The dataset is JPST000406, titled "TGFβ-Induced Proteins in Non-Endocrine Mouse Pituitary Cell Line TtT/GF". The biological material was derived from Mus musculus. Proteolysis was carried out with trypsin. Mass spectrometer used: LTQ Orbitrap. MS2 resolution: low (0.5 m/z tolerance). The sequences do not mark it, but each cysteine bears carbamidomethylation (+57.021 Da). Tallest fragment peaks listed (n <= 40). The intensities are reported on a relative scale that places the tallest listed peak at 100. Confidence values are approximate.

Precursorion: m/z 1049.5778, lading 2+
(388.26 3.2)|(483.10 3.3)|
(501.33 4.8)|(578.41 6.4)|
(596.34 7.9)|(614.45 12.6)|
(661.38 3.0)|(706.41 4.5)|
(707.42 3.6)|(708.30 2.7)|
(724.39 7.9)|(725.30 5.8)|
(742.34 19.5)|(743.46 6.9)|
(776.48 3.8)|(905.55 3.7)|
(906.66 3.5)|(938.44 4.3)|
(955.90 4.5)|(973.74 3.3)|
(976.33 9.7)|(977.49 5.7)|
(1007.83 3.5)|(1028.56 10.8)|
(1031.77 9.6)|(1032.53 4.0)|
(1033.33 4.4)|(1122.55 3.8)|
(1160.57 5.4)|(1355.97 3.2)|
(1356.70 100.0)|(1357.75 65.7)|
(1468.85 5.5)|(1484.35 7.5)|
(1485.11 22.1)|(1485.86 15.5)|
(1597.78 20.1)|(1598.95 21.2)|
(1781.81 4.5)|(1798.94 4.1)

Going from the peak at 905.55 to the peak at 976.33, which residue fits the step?
With a residue mass of 71.04, alanine (A) matches the gap of 70.78.

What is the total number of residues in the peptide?
19 residues long.

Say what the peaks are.
661.38 -> y5, 776.48 -> y6, 905.55 -> y7, 976.33 -> y8, 1160.57 -> y10, 1356.70 -> y12, 1597.78 -> y14, 388.26 -> b4, 501.33 -> b5, 614.45 -> b6, 742.34 -> b7, 938.44 -> b9, 1122.55 -> b11, 1798.94 -> b17, 483.10 -> b5-18, 596.34 -> b6-18, 724.39 -> b7-18, 743.46 -> b7 13C, 977.49 -> y8 13C, 1357.75 -> y12 13C, 1598.95 -> y14 13C

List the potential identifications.
TSQAILQPVLAAEDFTIFK(+6)
Est. probability: 99%
Close rivals: none in contention

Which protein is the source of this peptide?
Cilia- and flagella-associated protein 36 (Cfap36, Q8C6E0), residues 92 to 110.

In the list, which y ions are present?
y5, y6, y7, y8, y10, y12 and y14.

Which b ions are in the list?
b4, b5, b6, b7, b9, b11 and b17.